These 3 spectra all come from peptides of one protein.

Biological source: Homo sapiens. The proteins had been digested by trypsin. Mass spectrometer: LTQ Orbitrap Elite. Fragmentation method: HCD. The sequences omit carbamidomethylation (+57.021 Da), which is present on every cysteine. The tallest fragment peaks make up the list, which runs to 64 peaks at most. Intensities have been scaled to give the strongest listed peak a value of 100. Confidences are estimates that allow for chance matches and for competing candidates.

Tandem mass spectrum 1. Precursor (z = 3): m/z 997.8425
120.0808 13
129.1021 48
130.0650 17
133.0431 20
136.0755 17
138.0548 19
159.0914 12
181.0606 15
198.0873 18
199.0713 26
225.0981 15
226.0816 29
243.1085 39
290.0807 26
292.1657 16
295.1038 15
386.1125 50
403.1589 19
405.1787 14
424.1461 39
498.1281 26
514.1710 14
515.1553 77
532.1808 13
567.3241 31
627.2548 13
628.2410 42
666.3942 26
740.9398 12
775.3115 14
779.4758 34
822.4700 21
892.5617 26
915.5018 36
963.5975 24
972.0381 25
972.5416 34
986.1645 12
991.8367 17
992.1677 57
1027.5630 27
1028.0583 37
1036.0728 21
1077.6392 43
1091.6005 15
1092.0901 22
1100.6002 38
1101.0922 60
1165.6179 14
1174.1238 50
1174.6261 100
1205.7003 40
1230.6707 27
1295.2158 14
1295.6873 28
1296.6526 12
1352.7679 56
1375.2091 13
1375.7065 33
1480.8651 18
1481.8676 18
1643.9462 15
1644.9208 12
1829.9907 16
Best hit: QNCELFEQLGEYKFQNALLVRYTK, probability 99%
Fragment ions: 1174.6261 (y19²⁺ 13C), 515.1553 (b4-NH3), 1101.0922 (y18²⁺ 13C), 992.1677 (parent-NH3³⁺), 1352.7679 (y11), 386.1125 (b3-NH3), 1174.1238 (y19²⁺), 129.1021 (y1-H2O), 1077.6392 (y9), 628.2410 (b5-NH3), 1205.7003 (y10), 243.1085 (b2), 1100.6002 (y18²⁺), 1028.0583 (y17-NH3²⁺ 13C), 915.5018 (y15²⁺), 972.5416 (y16²⁺ 13C), 779.4758 (y6), 1375.7065 (y22²⁺ 13C), 567.3241 (y4), 226.0816 (b2-NH3), 1027.5630 (y17-NH3²⁺), 1230.6707 (y20²⁺), 892.5617 (y7), 290.0807 (CE internal), 666.3942 (y5), 972.0381 (y16²⁺), 963.5975 (y8), 1092.0901 (y18-NH3²⁺), 822.4700 (y13²⁺), 1036.0728 (y17²⁺), 133.0431 (imm. C(cam)), 1481.8676 (y12 13C), 1480.8651 (y12), 136.0755 (imm. Y), 991.8367 (parent-H2O³⁺), 292.1657 (YK internal), 1829.9907 (y15), 1643.9462 (y13), 225.0981 (b2-H2O), 1091.6005 (y18-H2O²⁺), 1165.6179 (y19-NH3²⁺), 514.1710 (b4-H2O), 405.1787 (FEQ internal), 775.3115 (b6-NH3), 1375.2091 (y22²⁺), 627.2548 (b5-H2O), 120.0808 (imm. F), 532.1808 (b4), 740.9398 (y12²⁺)

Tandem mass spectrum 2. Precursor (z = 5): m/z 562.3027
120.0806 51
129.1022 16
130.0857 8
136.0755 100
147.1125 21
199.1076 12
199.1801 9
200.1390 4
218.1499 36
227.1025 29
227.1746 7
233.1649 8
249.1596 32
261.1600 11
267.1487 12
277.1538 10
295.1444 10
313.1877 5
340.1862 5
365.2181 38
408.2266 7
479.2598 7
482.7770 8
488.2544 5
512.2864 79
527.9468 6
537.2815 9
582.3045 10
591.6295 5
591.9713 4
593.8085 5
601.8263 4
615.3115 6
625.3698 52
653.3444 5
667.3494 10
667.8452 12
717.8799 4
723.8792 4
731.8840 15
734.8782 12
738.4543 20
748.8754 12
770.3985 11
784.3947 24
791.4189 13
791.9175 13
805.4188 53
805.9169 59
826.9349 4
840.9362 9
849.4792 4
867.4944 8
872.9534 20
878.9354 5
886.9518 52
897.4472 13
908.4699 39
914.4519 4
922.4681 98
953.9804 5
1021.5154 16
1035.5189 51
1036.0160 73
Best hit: YLYEIARRHPYFYAPELLFFAK, probability 99%
Fragment ions: 136.0755 (imm. Y), 922.4681 (b14²⁺), 512.2864 (y4), 1036.0160 (b16²⁺ 13C), 805.9169 (b12²⁺ 13C), 805.4188 (b12²⁺), 625.3698 (y5), 886.9518 (b13²⁺), 1035.5189 (b16²⁺), 120.0806 (imm. F), 365.2181 (y3), 218.1499 (y2), 249.1596 (a2), 227.1025 (PE internal), 147.1125 (y1), 738.4543 (y6), 129.1022 (y1-H2O), 731.8840 (b11²⁺), 267.1487 (FF-CO internal), 199.1076 (PE-CO internal), 261.1600 (LF internal), 277.1538 (b2), 295.1444 (FF internal), 537.2815 (b12³⁺), 199.1801 (LL-CO internal), 130.0857 (y1-NH3), 867.4944 (y7), 233.1649 (LF-CO internal), 482.7770 (y8²⁺), 227.1746 (LL internal), 408.2266 (LFF internal), 615.3115 (b14³⁺), 591.6295 (b13³⁺), 488.2544 (b11³⁺), 313.1877 (y5²⁺), 340.1862 (PEL internal), 200.1390 (y2-H2O), 849.4792 (y7-H2O), 601.8263 (b9²⁺)

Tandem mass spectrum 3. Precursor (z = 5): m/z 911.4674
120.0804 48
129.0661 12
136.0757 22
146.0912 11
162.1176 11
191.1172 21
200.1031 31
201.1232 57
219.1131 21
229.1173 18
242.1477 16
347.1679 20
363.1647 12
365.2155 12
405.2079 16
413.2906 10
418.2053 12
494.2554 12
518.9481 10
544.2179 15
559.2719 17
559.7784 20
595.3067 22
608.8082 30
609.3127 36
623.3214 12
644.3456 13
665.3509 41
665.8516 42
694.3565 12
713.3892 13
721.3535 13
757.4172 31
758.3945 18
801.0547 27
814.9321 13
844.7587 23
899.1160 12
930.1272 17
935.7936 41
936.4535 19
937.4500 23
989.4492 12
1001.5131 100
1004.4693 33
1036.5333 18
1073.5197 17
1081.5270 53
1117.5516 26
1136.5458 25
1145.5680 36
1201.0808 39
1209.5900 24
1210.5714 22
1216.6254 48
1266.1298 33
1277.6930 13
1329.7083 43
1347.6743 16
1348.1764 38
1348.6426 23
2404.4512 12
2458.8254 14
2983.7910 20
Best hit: DLGEENFKALVLIAFAQYLQQCPFEDHVKLVNEVTEFAK, probability 99%
Fragment ions: 1001.5131 (y17²⁺), 201.1232 (a2), 1081.5270 (y18²⁺), 120.0804 (imm. F), 1216.6254 (b11), 1329.7083 (b12), 665.8516 (b12²⁺ 13C), 665.3509 (b12²⁺), 1201.0808 (y20-NH3²⁺), 1348.1764 (y22²⁺ 13C), 609.3127 (b11²⁺ 13C), 1145.5680 (y19²⁺), 1266.1298 (y21²⁺), 1004.4693 (b9), 757.4172 (b14²⁺), 200.1031 (AQ internal), 608.8082 (b11²⁺), 1117.5516 (b10), 1136.5458 (y19-H2O²⁺), 1209.5900 (y20²⁺), 937.4500 (y8), 595.3067 (y5), 136.0757 (imm. Y), 219.1131 (AF internal), 191.1172 (AF-CO internal), 347.1679 (FAQ internal), 559.7784 (b10²⁺ 13C), 1036.5333 (y9), 229.1173 (b2), 559.2719 (b10²⁺), 242.1477 (LQ internal), 1347.6743 (y22²⁺), 544.2179 (b5), 713.3892 (b13-NH3²⁺), 721.3535 (y18³⁺), 814.9321 (y14²⁺), 1277.6930 (y11), 418.2053 (AFAQ internal), 363.1647 (AQY internal), 494.2554 (y4), 365.2155 (y3)

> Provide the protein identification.
Albumin (ALB, P02768).

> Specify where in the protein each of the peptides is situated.
DLGEENFKALVLIAFAQYLQQCPFEDHVKLVNEVTEFAK (37-75), YLYEIARRHPYFYAPELLFFAK (162-183), QNCELFEQLGEYKFQNALLVRYTK (414-437).

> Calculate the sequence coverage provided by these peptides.
Coverage: 85 of 609 residues, 14%.